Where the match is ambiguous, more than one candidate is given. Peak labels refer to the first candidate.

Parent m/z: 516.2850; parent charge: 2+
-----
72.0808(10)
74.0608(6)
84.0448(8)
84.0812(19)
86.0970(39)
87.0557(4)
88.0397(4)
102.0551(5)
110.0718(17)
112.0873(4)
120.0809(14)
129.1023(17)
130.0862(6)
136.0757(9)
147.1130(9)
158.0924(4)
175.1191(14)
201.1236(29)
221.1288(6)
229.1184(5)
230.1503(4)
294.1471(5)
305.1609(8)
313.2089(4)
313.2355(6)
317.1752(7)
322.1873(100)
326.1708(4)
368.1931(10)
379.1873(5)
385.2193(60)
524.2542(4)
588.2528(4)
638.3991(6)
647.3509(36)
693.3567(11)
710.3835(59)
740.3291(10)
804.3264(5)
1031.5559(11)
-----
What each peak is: 175.12: y1; 322.19: y2; 647.35: y5; 385.22: b3; 710.38: b6; 158.09: y1-17; 305.16: y2-17; 368.19: b3-17; 693.36: b6-17; 1031.56: precursor; 201.12: internal LD-28; 229.12: internal LD; 326.17: internal LDP; 86.10: imm(L/I); 88.04: imm(D); 112.09: imm(R-17); 120.08: imm(F)
Call: RLDPLDFR (good, 90%)
Modified residues: none | Elemental formula: C46H74N14O13 | Mass error: -0.5 ppm | Source protein: Putative alpha-actinin (A0A3Q0KE94) | Protein positions: 771-778 | Order not shown by the fragments: R1-D3, P4-D6

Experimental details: The specimen is from Schistosoma mansoni. Sample details: material: esophageal fragment; time: adult, 45 days after mouse infection. Protein digestion was performed with trypsin.